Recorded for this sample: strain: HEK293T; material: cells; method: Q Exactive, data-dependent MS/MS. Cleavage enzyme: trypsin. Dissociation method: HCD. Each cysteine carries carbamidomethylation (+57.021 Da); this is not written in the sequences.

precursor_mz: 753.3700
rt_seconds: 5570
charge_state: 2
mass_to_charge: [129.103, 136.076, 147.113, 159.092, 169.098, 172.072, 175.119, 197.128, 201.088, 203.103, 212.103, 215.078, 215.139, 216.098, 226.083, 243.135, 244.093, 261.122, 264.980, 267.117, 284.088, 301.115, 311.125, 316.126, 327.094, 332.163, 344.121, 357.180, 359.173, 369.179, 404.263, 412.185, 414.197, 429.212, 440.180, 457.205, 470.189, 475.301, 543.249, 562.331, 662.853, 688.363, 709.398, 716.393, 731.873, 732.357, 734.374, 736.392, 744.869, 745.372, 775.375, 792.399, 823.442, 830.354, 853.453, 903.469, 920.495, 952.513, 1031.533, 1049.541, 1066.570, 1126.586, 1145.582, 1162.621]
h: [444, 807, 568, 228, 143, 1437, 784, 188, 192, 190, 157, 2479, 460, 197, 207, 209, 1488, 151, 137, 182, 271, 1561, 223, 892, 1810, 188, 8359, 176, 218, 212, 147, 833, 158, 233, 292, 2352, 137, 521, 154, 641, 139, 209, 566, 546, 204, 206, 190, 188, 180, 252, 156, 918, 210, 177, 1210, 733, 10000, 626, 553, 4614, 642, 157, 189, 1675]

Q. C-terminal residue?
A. It is lysine (K).

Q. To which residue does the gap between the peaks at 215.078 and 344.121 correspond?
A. A gap of 129.043 fits glutamate (E), residue mass 129.043.

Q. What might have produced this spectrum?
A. [+43.0058]-GNEIEPNFSATRK
ID confidence: 0.99
Other candidates: -

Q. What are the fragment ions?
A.
ion	m/z
y8	920.495
b3	344.121
y9	1049.541
b2	215.078
b4	457.205
b3-17	327.094
y10	1162.621
int. NE	244.093
a3	316.126
y8-17	903.469
y5	562.331
y1	147.113
y6	709.398
y9-18	1031.533
y4	475.301
int. EI-28	215.139
y1-18	129.103
b4-17	440.180
a4	429.212
int. PNF	359.173
y7	823.442
int. EI	243.135
int. NE-18	226.083
int. NE-28	216.098
int. NEI	357.180
int. PN	212.103
y3	404.263

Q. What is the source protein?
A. Arpin (ARPIN, Q7Z6K5), residues 78 to 90.